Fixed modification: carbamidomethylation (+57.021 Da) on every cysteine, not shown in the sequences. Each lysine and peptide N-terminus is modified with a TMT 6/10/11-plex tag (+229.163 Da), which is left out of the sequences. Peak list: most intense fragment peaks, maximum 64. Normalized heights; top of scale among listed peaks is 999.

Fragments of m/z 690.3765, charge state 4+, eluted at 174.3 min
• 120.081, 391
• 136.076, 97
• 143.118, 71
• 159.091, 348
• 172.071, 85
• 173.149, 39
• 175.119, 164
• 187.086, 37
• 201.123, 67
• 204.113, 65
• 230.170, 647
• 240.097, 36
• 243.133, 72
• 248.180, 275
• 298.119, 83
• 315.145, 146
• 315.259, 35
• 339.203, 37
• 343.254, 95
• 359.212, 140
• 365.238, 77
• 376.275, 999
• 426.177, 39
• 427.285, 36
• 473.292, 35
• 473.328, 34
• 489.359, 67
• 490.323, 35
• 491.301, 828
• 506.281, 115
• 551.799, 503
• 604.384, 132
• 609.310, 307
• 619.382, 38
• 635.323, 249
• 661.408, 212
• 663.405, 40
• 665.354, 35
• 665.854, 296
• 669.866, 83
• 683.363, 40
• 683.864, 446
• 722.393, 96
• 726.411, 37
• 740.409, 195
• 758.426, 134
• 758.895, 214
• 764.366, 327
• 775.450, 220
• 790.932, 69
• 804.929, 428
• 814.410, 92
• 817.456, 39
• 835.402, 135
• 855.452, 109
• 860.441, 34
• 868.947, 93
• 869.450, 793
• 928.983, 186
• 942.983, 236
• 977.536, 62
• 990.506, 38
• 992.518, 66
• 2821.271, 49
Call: EFEEASSKLEEFVNGLDK 0.99
Mass error: +3.2 ppm
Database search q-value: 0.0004
Source protein: Regulation of nuclear pre-mRNA domain-containing protein 2 (RPRD2, Q5VT52)
Residues: 242-259
Organism: Homo sapiens
Measured neutral mass: 2757.477 Da
Annotation: immonium F 120.081; internal-NG 172.071; intact tag 230.170; internal-LE 243.133; b1 359.212; y1 376.275; y2-H2O 473.292; y2 491.301; b2 506.281; y3 604.384; b3 635.323; y4 661.408; b8^2 683.864; b9^2 740.409; y5-NH3 758.426; b4 764.366; y5 775.450; b10^2 804.929; b5 835.402; b11-H2O^2 860.441; b11^2 869.450; b12^2 942.983; b13^2 992.518

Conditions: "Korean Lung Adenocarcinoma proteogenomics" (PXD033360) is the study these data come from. The sample originates from Homo sapiens. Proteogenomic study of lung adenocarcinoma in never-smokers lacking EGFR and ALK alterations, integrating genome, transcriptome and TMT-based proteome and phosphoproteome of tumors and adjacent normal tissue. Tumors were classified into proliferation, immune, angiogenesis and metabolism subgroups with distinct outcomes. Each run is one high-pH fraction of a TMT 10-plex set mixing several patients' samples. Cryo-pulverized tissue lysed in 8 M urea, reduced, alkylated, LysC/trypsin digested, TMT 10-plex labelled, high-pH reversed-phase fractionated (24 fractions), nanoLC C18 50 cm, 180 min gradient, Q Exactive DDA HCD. The sample: material: lung tissue; clinical group: never-smoker lung adenocarcinoma without EGFR or ALK alteration; extract: tryptic peptides, high-pH reversed-phase fraction, global proteome; fraction: 18. The protein sample was treated with trypsin for digestion. Note that the data were acquired on Q Exactive with HCD fragmentation.